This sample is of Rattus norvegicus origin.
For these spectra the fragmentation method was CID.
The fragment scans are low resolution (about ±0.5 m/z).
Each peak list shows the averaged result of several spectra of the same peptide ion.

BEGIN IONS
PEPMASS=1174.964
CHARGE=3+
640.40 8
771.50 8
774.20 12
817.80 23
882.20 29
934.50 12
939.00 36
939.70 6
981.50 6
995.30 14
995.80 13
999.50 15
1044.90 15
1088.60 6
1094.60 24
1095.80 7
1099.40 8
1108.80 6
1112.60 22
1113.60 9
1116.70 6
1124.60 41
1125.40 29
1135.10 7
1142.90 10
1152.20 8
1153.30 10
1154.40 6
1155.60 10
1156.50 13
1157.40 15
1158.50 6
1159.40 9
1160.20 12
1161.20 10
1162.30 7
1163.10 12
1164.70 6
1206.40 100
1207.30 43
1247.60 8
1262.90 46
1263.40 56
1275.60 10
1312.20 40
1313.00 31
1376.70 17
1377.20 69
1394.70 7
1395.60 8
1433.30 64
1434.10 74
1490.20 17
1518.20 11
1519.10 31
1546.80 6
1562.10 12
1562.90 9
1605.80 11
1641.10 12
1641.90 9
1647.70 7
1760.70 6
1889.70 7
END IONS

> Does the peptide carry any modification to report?
Yes, modified as follows: carbamidomethylation on C13.

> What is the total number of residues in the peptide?
The peptide is 31 residues long.

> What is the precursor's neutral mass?
Mass (neutral) 3521.870 Da, computed as (m/z − 1.00728) × 3.

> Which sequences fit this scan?
1. LEASSGILEVLYC(cam)VLIESPEVLNIIQENHIK - 99%

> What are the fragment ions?
1108.80 y9, 1546.80 y13, 774.20 y13 2+, 882.20 y15 2+, 939.00 y16 2+, 995.30 y17 2+, 1044.90 y18 2+, 1124.60 y19 2+, 1206.40 y20 2+, 1262.90 y21 2+, 1312.20 y22 2+, 1377.20 y23 2+, 1433.30 y24 2+, 1490.20 y25 2+, 1518.20 y26 2+, 1562.10 y27 2+, 1605.80 y28 2+, 1641.10 y29 2+, 771.50 b8, 999.50 b10, 1112.60 b11, 1275.60 b12, 1647.70 b15, 981.50 b10-H2O, 1247.60 a12, 1094.60 b11-H2O or y29 3+, 1113.60 b11 iso1

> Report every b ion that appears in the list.
b8, b10, b11, b12 and b15.

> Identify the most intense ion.
Peak m/z 1206.40 -> y20 2+: the last 20 residues (YCVLIESPEVLNIIQENHIK), charge 2+.